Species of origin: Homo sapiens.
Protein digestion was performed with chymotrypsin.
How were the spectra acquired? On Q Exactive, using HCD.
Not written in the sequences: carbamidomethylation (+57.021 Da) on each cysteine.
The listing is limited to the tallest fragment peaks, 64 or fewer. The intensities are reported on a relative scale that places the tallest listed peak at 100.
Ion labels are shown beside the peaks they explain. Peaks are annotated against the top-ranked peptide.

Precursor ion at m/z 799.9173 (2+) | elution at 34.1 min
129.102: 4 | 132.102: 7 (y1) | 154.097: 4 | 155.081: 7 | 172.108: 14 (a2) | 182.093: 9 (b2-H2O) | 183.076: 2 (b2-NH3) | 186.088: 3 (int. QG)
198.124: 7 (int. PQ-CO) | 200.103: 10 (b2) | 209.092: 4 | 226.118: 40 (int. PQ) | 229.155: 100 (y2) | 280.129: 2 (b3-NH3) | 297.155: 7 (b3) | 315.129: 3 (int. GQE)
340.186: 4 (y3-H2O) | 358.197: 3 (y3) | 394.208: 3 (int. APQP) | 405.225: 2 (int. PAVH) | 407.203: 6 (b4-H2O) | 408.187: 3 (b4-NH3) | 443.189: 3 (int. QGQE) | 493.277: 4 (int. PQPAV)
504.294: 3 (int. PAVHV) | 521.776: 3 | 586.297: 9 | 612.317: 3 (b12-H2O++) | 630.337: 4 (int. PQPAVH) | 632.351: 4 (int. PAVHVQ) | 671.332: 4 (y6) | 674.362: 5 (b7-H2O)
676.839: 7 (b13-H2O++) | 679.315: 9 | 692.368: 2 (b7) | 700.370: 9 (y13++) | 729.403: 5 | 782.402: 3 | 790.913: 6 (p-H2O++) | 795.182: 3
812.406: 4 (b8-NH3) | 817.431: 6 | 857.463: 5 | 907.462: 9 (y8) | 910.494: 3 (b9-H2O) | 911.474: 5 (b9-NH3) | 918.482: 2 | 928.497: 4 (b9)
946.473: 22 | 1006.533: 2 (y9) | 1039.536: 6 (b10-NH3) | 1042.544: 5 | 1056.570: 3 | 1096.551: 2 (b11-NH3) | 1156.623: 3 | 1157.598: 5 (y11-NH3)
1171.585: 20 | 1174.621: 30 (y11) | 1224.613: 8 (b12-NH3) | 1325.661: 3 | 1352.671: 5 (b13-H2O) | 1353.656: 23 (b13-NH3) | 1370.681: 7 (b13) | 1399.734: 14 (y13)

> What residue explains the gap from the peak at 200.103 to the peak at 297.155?
The separation is 97.052, consistent with proline (P) at residue mass 97.053.

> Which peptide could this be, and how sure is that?
QAPQPAVHVQGQEPL (confidence 99%)

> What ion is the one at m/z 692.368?
The ion observed at m/z 692.368 is b7. It represents the first 7 residues (QAPQPAV), charge 1+.

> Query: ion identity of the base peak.
It is y2 at m/z 229.155: the last 2 residues (PL), charge 1+.

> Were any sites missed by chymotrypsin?
Zero.

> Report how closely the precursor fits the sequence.
By calculation the m/z is 799.9179, which means an error of -0.8 ppm.